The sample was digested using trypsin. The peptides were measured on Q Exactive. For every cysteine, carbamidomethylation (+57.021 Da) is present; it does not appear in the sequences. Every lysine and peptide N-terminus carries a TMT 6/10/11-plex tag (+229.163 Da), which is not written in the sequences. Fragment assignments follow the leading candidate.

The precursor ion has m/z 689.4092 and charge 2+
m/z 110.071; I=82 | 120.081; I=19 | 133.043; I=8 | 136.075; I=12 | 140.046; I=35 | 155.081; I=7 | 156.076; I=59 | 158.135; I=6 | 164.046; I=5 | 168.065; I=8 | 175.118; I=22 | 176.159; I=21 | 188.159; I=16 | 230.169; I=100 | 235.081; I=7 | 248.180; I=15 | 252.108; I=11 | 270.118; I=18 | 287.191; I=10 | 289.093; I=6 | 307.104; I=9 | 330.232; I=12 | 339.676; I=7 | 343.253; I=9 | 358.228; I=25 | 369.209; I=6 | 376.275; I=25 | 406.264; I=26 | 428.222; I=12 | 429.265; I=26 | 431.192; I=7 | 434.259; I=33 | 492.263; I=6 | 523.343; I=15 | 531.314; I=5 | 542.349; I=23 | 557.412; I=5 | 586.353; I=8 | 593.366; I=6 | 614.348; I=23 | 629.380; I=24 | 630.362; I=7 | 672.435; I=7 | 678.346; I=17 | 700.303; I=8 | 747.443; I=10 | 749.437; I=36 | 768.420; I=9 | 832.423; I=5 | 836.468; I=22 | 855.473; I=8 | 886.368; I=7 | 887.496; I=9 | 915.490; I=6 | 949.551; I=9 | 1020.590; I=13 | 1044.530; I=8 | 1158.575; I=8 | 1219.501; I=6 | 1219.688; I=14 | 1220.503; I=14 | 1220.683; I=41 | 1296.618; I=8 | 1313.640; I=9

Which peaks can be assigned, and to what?
376.275 -> y(1); 523.343 -> y(2); 749.437 -> y(4); 836.468 -> y(5); 949.551 -> y(6); 1020.590 -> y(7); 358.228 -> b(1); 429.265 -> b(2); 542.349 -> b(3); 629.380 -> b(4); 855.473 -> b(6); 330.232 -> a(1); 369.209 -> int. ALSP; 120.081 -> immonium F; 230.169 -> tag ion

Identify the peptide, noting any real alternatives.
QALSPEFK (almost certain)

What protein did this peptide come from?
glycine hydroxymethyltransferase (NEMVEDRAFT_v1g184037, A7S060), residues 331 to 338.

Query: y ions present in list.
y1, y2, y4, y5, y6 and y7.

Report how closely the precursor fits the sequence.
The computed m/z is 689.4107; the error is therefore -2.2 ppm.

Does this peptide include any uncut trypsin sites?
None.